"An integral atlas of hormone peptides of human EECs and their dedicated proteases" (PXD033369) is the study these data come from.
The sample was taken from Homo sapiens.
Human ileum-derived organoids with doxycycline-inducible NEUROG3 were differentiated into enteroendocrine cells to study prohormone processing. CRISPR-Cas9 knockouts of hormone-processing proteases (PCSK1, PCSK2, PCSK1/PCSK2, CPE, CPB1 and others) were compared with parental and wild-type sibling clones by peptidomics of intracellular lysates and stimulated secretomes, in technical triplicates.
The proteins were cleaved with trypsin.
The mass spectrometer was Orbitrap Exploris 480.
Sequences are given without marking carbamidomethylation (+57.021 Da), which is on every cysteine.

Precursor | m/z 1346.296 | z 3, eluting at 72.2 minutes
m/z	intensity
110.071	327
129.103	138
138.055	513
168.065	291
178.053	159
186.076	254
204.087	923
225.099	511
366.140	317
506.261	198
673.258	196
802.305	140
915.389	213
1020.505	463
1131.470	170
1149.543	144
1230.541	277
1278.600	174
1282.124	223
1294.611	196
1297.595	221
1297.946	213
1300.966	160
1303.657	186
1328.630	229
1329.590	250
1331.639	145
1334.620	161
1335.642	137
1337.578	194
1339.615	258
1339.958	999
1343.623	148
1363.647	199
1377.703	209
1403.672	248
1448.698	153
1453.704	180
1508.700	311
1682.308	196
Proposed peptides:
1. HSGFEDELSEVLEN[Deamidated]QSSQAELKEAVEEPSSKDVMEK with an M+1 precursor [0.50]
2. HSGFEDELSEVLENQ[Deamidated]SSQAELKEAVEEPSSKDVMEK with an M+1 precursor [0.15]
3. HSGFEDELSEVLENQSSQ[Deamidated]AELKEAVEEPSSKDVMEK with an M+1 precursor [0.15]
4. HSGFEDELSEVLENQSSQAELKEAVEEPSSKDVMEK with an M+2 precursor [0.05]
A deamidated peptide is hard to tell from a heavier isotope of the unmodified one.
Taxon: Homo sapiens
Fragment ions, assuming the first: 1339.96 [precursor-H2O+++], 225.10 [b2], 1020.51 [y9], 110.07 [imm. H], 1508.70 [b27++], 1230.54 [b11], 1403.67 [y25++], 915.39 [b8], 506.26 [y4], 1294.61 [b23++], 1682.31 [y30++], 673.26 [b6], 1278.60 [y11], 1131.47 [b10], 1448.70 [y13], 1343.62 [b12], 1149.54 [y10], 802.31 [b7], 129.10 [y1-H2O]